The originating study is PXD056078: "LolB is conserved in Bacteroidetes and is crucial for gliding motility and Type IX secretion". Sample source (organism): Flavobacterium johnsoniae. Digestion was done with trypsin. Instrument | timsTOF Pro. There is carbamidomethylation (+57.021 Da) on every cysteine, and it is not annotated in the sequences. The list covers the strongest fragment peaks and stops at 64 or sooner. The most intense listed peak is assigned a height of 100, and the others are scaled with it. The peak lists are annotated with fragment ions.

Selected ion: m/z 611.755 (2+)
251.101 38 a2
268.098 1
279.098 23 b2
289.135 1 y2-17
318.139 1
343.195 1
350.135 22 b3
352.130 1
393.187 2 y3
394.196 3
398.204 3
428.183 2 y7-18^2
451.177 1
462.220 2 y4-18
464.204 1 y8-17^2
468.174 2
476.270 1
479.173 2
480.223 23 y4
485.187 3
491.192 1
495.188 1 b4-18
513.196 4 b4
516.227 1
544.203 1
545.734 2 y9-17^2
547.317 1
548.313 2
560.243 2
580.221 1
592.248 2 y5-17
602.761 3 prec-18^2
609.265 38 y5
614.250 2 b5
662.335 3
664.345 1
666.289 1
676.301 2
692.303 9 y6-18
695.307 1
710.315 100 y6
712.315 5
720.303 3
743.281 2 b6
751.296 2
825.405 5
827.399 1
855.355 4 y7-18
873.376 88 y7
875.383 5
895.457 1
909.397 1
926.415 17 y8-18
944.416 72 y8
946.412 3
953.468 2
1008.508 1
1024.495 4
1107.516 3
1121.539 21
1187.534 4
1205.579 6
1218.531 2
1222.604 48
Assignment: DYAYTESSMR - confident
Mods: none; Monoisotopic mass: 1221.4972 Da; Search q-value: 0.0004; Protein's organism: Flavobacterium johnsoniae